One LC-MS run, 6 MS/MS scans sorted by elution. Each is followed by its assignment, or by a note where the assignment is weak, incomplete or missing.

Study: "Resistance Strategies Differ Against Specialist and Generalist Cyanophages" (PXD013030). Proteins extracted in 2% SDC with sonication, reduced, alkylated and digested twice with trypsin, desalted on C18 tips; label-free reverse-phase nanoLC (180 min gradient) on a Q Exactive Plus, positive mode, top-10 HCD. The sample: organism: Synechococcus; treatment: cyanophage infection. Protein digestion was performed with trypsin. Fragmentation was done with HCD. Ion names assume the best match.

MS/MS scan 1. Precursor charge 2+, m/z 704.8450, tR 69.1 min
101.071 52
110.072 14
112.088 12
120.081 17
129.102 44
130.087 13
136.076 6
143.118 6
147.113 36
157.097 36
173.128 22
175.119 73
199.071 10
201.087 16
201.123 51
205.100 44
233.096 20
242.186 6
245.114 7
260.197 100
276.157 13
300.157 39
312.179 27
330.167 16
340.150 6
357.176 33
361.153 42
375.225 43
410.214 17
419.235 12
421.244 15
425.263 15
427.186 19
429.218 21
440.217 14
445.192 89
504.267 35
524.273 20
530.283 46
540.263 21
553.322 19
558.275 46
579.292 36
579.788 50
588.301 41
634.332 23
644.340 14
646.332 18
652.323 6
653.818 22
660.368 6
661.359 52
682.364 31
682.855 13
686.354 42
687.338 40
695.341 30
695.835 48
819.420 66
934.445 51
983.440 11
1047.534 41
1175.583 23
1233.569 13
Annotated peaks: 175.12: y1 +R, 312.18: y2 +H, 425.26: y3 +L, 553.32: y4 +Q, 682.36: y5 +E, 819.42: y6 +H, 410.21: y6^2+, 934.45: y7 +D, 1047.53: y8 +L, 524.27: y8^2+, 1175.58: y9 +Q, 588.30: y9^2+, 653.82: y10^2+ +M, 233.10: b2 +TM, 361.15: b3 +Q, 1233.57: b10, 579.29: y9-18^2+, 579.79: y9-17^2+, 205.10: a2, 695.34: precursor-18^2+, 695.84: precursor-17^2+, 357.18: QLD internal, 101.07: imm. Q, 110.07: imm. H, 112.09: imm. R-17
Best match: TMQLDHEQLHR with an M+1 precursor 99%
Intensity explained: 45%
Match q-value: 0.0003

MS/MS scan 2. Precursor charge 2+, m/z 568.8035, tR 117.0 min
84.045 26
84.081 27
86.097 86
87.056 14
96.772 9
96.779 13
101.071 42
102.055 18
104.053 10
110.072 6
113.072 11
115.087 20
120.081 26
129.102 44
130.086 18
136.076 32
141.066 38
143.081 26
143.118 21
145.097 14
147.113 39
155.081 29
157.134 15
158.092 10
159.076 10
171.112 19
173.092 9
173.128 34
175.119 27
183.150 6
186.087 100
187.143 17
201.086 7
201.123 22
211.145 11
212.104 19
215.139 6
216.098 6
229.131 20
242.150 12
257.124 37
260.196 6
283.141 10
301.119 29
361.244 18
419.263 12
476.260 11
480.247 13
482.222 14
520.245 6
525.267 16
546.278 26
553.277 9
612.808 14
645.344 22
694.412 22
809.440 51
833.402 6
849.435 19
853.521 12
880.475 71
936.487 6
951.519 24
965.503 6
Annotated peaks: 147.11: y1 +K, 260.20: y2 +I, 361.24: y3 +T, 809.44: y6 +D[Carbamidomethyl]YI, 880.48: y7 +A, 951.52: y8 +A, 476.26: y8^2+, 186.09: b3 +GGA, 257.12: b4 +A, 129.10: y1-18, 130.09: y1-17, 87.06: a2, 158.09: a3, 229.13: a4, 84.08: imm. K-17, 86.10: imm. L/I, 136.08: imm. Y
Best match: GGAAAD[Carbamidomethyl]YITIK 30%

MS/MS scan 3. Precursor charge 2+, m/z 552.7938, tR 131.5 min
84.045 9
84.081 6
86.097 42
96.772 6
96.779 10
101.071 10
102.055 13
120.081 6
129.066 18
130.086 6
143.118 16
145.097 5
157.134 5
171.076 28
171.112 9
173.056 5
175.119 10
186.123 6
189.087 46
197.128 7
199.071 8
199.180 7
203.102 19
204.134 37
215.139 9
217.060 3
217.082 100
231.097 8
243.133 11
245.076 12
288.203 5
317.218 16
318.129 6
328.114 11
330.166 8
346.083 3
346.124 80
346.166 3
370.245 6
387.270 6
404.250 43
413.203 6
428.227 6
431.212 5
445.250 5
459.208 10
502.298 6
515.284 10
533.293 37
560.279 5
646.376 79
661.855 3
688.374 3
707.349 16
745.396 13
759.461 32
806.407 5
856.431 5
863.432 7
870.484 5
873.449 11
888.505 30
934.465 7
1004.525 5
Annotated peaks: -
Best match: not identified

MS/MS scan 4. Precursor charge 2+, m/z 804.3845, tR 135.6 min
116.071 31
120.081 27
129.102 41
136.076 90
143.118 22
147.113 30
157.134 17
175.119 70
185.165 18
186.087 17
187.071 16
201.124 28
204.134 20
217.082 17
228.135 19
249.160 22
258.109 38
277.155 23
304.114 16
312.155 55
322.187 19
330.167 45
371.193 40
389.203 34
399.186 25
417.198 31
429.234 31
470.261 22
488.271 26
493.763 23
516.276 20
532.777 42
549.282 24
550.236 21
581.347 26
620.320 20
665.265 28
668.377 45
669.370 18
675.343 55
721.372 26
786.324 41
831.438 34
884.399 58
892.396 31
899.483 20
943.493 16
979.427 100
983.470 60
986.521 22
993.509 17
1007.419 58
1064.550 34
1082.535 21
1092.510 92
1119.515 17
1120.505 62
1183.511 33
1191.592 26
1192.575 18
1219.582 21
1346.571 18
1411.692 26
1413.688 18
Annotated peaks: 175.12: y1 +R, 550.24: y4 +NTC[Carbamidomethyl], 665.27: y5 +D, 892.40: y7 +NL, 1007.42: y8 +S[Formyl], 1120.51: y9 +I, 1219.58: y10 +V, 389.20: b4, 488.27: b5 +V, 258.11: b3-18, 371.19: b4-18, 470.26: b5-18
Best match: TSSLVIS[Formyl]NLDNTC[Carbamidomethyl]R 80%

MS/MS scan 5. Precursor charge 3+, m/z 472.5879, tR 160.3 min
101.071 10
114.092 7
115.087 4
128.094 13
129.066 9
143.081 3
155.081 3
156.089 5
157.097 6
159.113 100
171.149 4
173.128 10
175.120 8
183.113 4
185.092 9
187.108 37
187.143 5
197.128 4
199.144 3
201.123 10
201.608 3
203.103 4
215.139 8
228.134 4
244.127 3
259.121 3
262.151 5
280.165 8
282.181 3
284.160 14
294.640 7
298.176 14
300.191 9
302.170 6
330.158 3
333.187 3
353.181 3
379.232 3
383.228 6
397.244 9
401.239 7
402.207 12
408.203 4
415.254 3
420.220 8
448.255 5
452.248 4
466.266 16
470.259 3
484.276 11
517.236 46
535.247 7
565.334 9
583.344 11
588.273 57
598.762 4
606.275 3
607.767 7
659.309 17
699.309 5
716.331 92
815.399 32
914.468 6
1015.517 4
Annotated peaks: -
Best match: not identified

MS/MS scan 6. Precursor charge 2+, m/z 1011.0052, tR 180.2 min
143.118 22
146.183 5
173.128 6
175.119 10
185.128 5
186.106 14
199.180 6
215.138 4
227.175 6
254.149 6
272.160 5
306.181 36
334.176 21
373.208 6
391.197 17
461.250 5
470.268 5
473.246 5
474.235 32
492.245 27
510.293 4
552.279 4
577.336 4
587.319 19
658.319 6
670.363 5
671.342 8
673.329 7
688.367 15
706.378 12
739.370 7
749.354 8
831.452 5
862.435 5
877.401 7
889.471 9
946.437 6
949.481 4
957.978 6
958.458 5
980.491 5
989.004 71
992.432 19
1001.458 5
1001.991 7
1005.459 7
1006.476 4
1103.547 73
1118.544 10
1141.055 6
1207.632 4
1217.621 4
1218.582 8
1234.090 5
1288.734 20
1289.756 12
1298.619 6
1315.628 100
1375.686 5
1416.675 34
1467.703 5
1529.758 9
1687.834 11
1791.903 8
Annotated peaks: 175.12: y1 +R, 473.25: y4 +NSP, 749.35: y6 +FE, 862.44: y7 +I, 949.48: y8 +S, 1103.55: y10 +PG, 552.28: y10^2+, 1218.58: y11 +D, 1315.63: y12 +P, 658.32: y12^2+, 1416.68: y13 +T, 1529.76: y14 +L, 1687.83: y16 +GT, 334.18: b2 +[Carbamidomethyl]-LY, 391.20: b3 +G, 492.25: b4 +T, 706.38: b6 +LT, 474.24: b4-18, 587.32: b5-18, 688.37: b6-18, 143.12: a1, 306.18: a2, 1001.99: precursor-18^2+, 215.14: TL internal, 254.15: GTL-18 internal, 272.16: GTL internal, 373.21: GTLT internal
Best match: [Carbamidomethyl]-LYGTLTPDPGSIFENSPR 70%